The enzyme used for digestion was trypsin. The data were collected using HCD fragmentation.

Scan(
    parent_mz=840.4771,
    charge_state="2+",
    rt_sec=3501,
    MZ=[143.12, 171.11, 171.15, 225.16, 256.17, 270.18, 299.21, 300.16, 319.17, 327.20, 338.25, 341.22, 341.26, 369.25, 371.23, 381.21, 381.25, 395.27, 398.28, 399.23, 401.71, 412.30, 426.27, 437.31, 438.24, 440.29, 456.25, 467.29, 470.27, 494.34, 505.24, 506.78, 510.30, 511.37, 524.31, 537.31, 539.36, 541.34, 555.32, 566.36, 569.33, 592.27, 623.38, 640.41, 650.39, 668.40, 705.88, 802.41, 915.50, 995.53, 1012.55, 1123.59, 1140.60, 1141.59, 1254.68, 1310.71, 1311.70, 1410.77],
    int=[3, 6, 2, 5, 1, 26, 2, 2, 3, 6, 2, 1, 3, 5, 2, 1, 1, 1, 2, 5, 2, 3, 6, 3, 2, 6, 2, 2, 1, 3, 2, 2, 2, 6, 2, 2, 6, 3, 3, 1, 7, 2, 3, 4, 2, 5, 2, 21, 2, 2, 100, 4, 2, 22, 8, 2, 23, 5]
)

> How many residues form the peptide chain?
Residue count: 17.

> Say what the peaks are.
y3 +GSR	319.17
y5 +GE	505.24
y6 +S	592.27
y8 +PL	802.41
y8²⁺	401.71
y9 +L	915.50
y10 +P	1012.55
y10²⁺	506.78
y11 +Q[Deamidated]	1141.59
y12 +L	1254.68
y13 +G	1311.70
y14 +V	1410.77
y14²⁺	705.88
b2 +GL	171.11
b3 +V	270.18
b4 +V	369.25
b5 +G	426.27
b6 +L	539.36
b7 +Q[Deamidated]	668.40
y10-NH3	995.53
y11-H2O	1123.59
b7-H2O	650.39
a2	143.12
a4	341.26
a6	511.37
a7	640.41
int VVG	256.17
int GLQ[Deamidated]	300.16
int VGLQ[Deamidated]	399.23

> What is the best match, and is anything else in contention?
GLVVGLQ[Deamidated]PLPLSGEGSR [very high, 99%]

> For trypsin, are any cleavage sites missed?
No site was missed.

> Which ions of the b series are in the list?
b2, b3, b4, b5, b6 and b7.

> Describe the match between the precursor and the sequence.
Theoretical m/z 840.4700; mass error +8.5 ppm.

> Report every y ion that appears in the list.
y3, y5, y6, y8, y9, y10, y11, y12, y13 and y14.